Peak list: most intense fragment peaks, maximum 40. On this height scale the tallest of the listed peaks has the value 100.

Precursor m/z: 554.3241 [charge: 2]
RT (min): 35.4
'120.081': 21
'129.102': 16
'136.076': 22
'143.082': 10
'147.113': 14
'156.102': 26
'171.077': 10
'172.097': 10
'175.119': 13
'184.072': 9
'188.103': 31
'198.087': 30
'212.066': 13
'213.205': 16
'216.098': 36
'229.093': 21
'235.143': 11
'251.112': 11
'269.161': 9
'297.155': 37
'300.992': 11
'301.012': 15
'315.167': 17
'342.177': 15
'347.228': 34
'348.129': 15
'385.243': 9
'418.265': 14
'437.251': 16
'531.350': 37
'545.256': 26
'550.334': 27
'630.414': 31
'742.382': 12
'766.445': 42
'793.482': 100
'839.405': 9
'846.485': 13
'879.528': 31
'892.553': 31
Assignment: NTVYVLAK[Lactyl]K - 90%
Precursor error: +0.1 ppm
Explained intensity: 53%
Measured neutral mass: 1106.634 Da
Stretches of unproven order: N1-T2
Fragment assignments: 793.48 (y6); 297.16 (b3-H2O); 531.35 (y4); 216.10 (b2); 347.23 (y2); 188.10 (a2); 630.41 (y5); 892.55 (y7); 198.09 (b2-H2O); 136.08 (imm. Y); 315.17 (b3); 129.10 (y1-H2O); 147.11 (y1); 418.27 (y3); 385.24 (internal-LAK[Lactyl])

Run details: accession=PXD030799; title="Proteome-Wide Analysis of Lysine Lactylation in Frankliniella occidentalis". Origin (species): Frankliniella sp. BIOUG14947-G11. Conditions of this sample: material: whole insect; extract: anti-lactyllysine immunoaffinity enrichment. Cleavage enzyme: trypsin. Instrument and fragmentation method: Q Exactive HF, HCD.